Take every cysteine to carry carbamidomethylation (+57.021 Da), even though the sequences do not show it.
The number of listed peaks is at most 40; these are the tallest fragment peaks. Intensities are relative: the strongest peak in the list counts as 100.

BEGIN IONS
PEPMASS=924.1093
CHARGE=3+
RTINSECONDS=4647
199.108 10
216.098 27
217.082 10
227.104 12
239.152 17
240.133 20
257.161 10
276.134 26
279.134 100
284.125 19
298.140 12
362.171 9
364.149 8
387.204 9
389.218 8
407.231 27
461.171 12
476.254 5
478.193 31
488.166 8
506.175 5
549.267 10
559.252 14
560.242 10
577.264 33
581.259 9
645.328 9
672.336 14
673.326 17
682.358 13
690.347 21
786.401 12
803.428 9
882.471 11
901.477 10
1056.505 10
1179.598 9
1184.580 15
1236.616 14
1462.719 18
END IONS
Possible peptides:
- NTFDVIITDSSDPEGPAESLFQKPY, probability 99%
Mods: none; Monoisotopic mass: 2769.3021 Da; Matched intensity: 85%; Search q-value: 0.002
Identified fragments: internal PE-CO (199.108), b_2 (216.098), internal TD (217.082), internal PE (227.104), internal QK (257.161), internal FQ (276.134), y_2 (279.134), internal PEG (284.125), internal PAE (298.140), internal FDV (362.171), internal TFD (364.149), y_3-H2O (389.218), y_3 (407.231), b_4-NH3 (461.171), internal SLFQ (476.254), b_4 (478.193), a_5 (549.267), b_5-H2O (559.252), b_5-NH3 (560.242), b_5 (577.264), internal PEGPAE (581.259), internal PAESLF (645.328), b_6-H2O (672.336), b_6-NH3 (673.326), y_5 (682.358), b_6 (690.347), b_7-NH3 (786.401), b_7 (803.428), y_7 (882.471), y_10 (1179.598), y_11 (1236.616), y_13 (1462.719)

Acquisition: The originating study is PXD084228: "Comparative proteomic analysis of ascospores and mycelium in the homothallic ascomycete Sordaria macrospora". The sample is from Sordaria macrospora. Experimental condition: genotype: wild type; medium: SWG medium. Cleaved with trypsin. How were the spectra acquired? On Q Exactive HF, using HCD.